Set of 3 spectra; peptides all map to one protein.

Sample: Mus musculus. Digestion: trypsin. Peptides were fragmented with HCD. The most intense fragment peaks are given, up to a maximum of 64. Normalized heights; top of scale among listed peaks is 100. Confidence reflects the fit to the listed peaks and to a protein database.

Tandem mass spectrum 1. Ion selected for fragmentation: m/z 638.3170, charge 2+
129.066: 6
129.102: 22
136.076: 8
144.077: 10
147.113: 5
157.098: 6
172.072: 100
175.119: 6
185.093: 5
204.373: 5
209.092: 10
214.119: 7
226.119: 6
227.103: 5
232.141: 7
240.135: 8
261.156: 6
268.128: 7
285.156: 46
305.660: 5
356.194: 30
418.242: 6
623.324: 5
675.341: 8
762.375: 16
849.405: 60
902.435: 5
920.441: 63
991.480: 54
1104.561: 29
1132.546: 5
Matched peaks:
129.102	int VG-CO
144.077	a1
157.098	int VG
172.072	b1
175.119	y1
232.141	y2
268.128	b2-NH3
285.156	b2
356.194	b3
418.242	y4
675.341	y6
762.375	y7
849.405	y8
902.435	y9-H2O
920.441	y9
991.480	y10
1104.561	y11
Possible peptides:
1. (carb)-QIAASSQESVGR (85%)

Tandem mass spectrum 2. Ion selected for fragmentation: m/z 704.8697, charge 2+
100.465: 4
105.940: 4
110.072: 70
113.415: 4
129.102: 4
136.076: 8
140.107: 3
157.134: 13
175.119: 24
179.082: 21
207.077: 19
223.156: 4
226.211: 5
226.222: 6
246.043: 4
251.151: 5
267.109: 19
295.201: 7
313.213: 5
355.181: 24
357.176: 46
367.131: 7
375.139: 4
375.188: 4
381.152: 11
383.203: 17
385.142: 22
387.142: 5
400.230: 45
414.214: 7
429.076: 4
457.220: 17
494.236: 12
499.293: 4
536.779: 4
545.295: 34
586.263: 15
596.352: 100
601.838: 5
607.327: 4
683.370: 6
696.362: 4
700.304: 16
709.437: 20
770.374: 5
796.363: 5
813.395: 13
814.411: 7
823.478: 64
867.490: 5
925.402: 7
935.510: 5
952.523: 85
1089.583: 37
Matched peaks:
110.072	immonium H
136.076	immonium Y
175.119	y1
179.082	a1
207.077	b1
223.156	int LH-CO
251.151	int LH
267.109	int HE
357.176	int ENL
381.152	int HEN
383.203	y3-NH3
400.230	y3
457.220	b3
494.236	int LHEN
499.293	y4
536.779	y9-NH3++
545.295	y9++
586.263	b4
596.352	y5
601.838	y10++
696.362	prec-NH3++
700.304	b5
709.437	y6
796.363	b6-NH3
813.395	b6
823.478	y7
952.523	y8
1089.583	y9
Possible peptides:
1. (carb)-YLHENLPVPQR (90%)

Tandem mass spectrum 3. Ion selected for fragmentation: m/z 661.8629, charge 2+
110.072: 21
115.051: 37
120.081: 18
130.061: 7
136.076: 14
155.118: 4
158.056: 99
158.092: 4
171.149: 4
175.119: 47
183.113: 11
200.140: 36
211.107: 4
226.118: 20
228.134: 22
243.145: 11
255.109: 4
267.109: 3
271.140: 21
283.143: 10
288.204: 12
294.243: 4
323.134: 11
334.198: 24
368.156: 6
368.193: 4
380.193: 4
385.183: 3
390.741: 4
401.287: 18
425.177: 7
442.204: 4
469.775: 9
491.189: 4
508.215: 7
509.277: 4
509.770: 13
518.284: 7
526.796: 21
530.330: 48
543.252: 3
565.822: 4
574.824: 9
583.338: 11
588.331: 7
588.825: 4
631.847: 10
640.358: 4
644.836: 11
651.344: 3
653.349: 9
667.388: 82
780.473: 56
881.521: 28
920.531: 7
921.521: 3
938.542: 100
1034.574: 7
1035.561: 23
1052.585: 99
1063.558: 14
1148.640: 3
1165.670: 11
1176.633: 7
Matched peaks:
110.072	immonium H
130.061	a1
158.056	b1
158.092	y1-NH3
175.119	y1
200.140	int LN-CO
228.134	int LN
243.145	a2
267.109	int HE
271.140	b2
288.204	y2
334.198	y5++
368.156	b3-NH3
380.193	int LHE
385.183	b3
390.741	y6++
401.287	y3
425.177	b4-NH3
442.204	b4
469.775	y8++
518.284	y9-NH3++
526.796	y9++
530.330	y4
543.252	b5
574.824	y10-NH3++
583.338	y10++
653.349	prec-NH3++
667.388	y5
780.473	y6
881.521	y7
920.531	y8-H2O
921.521	y8-NH3
938.542	y8
1034.574	y9-H2O
1035.561	y9-NH3
1052.585	y9
1148.640	y10-NH3
1165.670	y10
Possible peptides:
1. (carb)-NLNGTLHELLR (85%)

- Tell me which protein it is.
  Delta-1-pyrroline-5-carboxylate synthase (Aldh18a1, Q9Z110).

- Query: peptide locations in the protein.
  NLNGTLHELLR (202-212), QIAASSQESVGR (442-453), YLHENLPVPQR (782-792).

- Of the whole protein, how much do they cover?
  The coverage comes to 34 of 795 residues, or 4%.